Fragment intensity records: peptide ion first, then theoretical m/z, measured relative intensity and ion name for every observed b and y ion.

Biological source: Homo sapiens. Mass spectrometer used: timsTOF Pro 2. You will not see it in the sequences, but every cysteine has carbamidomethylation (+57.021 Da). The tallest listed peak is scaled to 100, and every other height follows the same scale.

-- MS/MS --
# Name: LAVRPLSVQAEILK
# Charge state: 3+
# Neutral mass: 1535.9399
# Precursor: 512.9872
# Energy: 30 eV
mass|Relative (%)|ion
284.197|100.0|b3
440.298|52.8|b4
482.801|37.1|b9^2+
502.324|27.9|y4
537.351|40.6|b5
573.361|42.3|y5
582.840|55.4|b11^2+
627.382|55.4|y11^2+
650.435|12.5|b6
701.419|29.2|y6
712.435|84.6|y13^2+
737.467|22.6|b7
800.488|6.6|y7
836.535|55.1|b8
887.520|38.0|y8

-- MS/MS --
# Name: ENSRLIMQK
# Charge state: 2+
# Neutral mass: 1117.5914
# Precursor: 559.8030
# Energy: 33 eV
mass|Relative (%)|ion
275.171|24.6|y2
406.212|77.4|y3
519.296|35.8|y4
600.310|100.0|b5
713.394|90.0|b6
844.435|46.4|b7
972.493|31.0|b8
989.556|20.2|y8

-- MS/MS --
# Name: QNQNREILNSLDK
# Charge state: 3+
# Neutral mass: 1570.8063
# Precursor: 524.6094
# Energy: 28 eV
mass|Relative (%)|ion
385.681|43.4|b6^2+
442.223|44.8|b7^2+
485.210|38.3|b4
498.765|61.7|b8^2+
576.299|41.4|y5
641.311|27.1|b5
689.383|24.8|y6
770.354|100.0|b6
802.467|72.4|y7
883.438|15.5|b7
996.522|37.7|b8

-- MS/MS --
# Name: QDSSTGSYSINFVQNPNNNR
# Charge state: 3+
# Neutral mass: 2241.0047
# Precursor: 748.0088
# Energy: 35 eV
mass|Relative (%)|ion
403.205|100.0|y3
614.300|43.4|y5
728.343|83.2|y6
856.402|71.9|y7
955.470|49.0|y8
1287.549|25.5|b12

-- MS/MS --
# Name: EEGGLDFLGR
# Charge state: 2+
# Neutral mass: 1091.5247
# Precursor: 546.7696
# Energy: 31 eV
mass|Relative (%)|ion
232.140|42.2|y2
259.092|56.6|b2
345.224|55.0|y3
492.293|47.1|y4
607.320|100.0|y5
720.404|58.1|y6
748.315|45.3|b7
777.425|83.8|y7
834.447|46.5|y8
963.489|38.8|y9

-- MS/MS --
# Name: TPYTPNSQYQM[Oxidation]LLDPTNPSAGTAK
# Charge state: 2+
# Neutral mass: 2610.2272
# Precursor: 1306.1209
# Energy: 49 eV
mass|Relative (%)|ion
447.256|77.6|y5
631.341|100.0|y7
943.484|75.3|y10
1171.595|61.8|y12
1284.679|59.4|y13

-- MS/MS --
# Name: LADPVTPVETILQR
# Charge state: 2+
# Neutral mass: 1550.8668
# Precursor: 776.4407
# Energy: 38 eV
mass|Relative (%)|ion
300.155|74.7|b3
303.178|96.5|y2
397.208|71.8|b4
416.262|89.5|y3
496.277|61.3|b5
597.324|97.9|b6
630.393|72.6|y5
759.436|33.1|y6
793.445|81.7|b8
858.504|66.9|y7
955.557|100.0|y8
1056.605|72.6|y9
1155.673|40.1|y10
1252.726|57.8|y11

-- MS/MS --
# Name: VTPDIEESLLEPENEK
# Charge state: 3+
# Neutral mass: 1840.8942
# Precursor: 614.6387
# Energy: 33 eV
mass|Relative (%)|ion
298.176|100.0|b3
390.198|63.8|y3
413.203|57.6|b4
519.241|62.7|y4
526.287|50.8|b5
529.772|94.9|y9^2+
616.294|83.1|y5
655.330|87.0|b6
745.336|75.1|y6
784.372|53.1|b7
858.420|15.3|y7
971.504|55.9|y8
1544.733|31.6|y13

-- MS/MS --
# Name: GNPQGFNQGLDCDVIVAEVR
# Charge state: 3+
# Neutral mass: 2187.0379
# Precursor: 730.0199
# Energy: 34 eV
mass|Relative (%)|ion
274.187|30.3|y2
287.171|49.2|y5^2+
397.183|31.6|b4
403.230|32.6|y3
474.267|21.7|y4
530.776|60.6|y9^2+
573.336|67.4|y5
601.273|30.8|b6
673.343|33.6|y12^2+
686.420|100.0|y6
715.316|39.6|b7
785.488|24.5|y7
794.393|47.7|y14^2+
843.374|27.3|b8
896.438|32.3|y16^2+
900.396|31.8|b9
900.515|24.7|y8
1008.994|47.5|y18^2+
1060.546|19.9|y9
1128.507|9.3|b11
1175.573|17.9|y10

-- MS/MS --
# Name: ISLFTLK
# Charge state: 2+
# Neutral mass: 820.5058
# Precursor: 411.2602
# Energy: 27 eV
mass|Relative (%)|ion
361.245|74.0|y3
508.313|96.9|y4
562.324|100.0|b5
621.397|67.9|y5
708.429|93.1|y6

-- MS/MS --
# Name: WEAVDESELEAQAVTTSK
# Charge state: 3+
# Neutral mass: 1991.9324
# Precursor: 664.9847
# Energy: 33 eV
mass|Relative (%)|ion
316.129|47.6|b2
335.193|42.6|y3
367.706|51.3|y7^2+
387.166|64.4|b3
436.240|55.6|y4
486.235|28.7|b4
535.309|76.7|y5
601.262|35.6|b5
606.346|100.0|y6
696.846|74.6|y13^2+
730.304|48.4|b6
734.404|61.1|y7
805.441|57.8|y8
934.484|65.1|y9
946.379|54.2|b8
1047.568|43.6|y10
1059.463|56.0|b9
1176.611|22.9|y11
1188.505|52.7|b10